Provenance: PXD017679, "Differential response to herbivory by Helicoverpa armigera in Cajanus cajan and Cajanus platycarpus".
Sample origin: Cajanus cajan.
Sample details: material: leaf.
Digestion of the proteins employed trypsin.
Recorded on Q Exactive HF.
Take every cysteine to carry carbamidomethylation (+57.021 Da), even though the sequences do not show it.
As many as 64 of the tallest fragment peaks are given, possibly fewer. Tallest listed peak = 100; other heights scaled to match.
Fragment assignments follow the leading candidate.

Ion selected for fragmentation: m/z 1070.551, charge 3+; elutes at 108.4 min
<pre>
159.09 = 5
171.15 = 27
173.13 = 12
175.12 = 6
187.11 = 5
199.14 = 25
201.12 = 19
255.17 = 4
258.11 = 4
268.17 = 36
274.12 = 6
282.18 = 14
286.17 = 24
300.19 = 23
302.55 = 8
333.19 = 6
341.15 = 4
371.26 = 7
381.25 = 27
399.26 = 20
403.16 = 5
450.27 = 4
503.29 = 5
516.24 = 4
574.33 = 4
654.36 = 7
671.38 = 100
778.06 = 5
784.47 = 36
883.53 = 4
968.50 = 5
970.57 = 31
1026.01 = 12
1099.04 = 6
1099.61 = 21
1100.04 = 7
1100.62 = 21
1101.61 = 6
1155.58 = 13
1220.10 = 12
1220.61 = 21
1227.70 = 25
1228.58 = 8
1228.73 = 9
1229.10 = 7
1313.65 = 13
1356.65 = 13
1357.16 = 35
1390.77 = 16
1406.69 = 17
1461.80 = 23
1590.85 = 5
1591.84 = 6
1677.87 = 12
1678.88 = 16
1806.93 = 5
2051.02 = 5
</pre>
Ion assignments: 175.12 is y1 +R | 333.19 is y3 +SA | 503.29 is y5 +AV | 574.33 is y6 +A | 671.38 is y7 +P | 784.47 is y8 +L | 883.53 is y9 +V | 970.57 is y10 +S | 1099.61 is y11 +E | 1227.70 is y12 +K | 1390.77 is y13 +Y | 1461.80 is y14 +A | 1590.85 is y15 +E | 1677.87 is y16 +S | 1099.04 is y20++ | 1155.58 is y21++ +L | 1220.10 is y22++ +E | 1356.65 is y24++ +SW | 199.14 is b2 +VV | 286.17 is b3 +S | 399.26 is b4 +L | 654.36 is y7-NH3 | 268.17 is b3-H2O | 381.25 is b4-H2O | 171.15 is a2 | 371.26 is a4 | 173.13 is int SL-CO | 187.11 is int VS | 201.12 is int SL | 258.11 is int EQ | 274.12 is int SW | 282.18 is int LPA | 300.19 is int VSL | 403.16 is int SWE | 516.24 is int SWEL | 159.09 is imm W | 1220.61 is y22++ isotope | 1357.16 is y24++ isotope | 1591.84 is y15 isotope | 1678.88 is y16 isotope
Likeliest peptide: VVSLVSWELFDEQSEAYKESVLPAAVSAR (99%)
Modified residues: none; Calculated monoisotopic mass: 3208.6292 Da; Matched intensity: 83%; Bond coverage: 21 of 28; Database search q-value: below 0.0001; Neutral mass: 3208.631 Da